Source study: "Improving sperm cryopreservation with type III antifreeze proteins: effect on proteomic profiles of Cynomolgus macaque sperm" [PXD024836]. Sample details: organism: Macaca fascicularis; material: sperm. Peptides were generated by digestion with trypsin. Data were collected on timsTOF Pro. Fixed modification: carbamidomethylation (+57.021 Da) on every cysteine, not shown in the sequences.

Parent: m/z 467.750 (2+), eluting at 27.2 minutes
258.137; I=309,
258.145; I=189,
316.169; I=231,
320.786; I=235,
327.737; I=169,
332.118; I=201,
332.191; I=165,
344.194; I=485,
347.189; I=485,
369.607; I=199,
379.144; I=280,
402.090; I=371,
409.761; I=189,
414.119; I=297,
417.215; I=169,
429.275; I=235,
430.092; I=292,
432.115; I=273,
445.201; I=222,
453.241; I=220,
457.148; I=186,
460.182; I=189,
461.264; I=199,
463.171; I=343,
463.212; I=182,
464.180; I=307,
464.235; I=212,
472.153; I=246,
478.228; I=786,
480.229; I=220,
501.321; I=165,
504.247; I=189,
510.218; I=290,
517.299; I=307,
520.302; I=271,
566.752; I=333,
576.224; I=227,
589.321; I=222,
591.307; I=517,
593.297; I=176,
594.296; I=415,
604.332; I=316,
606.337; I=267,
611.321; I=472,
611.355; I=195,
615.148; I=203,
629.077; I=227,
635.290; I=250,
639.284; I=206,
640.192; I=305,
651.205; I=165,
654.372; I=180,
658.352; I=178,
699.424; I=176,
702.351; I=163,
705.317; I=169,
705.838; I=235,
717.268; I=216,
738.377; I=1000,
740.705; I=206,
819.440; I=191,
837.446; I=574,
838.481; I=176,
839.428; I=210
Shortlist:
#1 PVFIMAEK - high, 99%
Molecular formula: C44H71N9O11S; Matched intensity: 24%; Bond coverage: 5 of 7; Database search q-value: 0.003; Precursor neutral mass: 933.485 Da; Order taken from the database: A6-K8
What each peak is: y2-H2O (258.145); b3 (344.194); y3 (347.189); y4 (478.228); y5 (591.307); y6 (738.377); y7-H2O (819.440); y7 (837.446)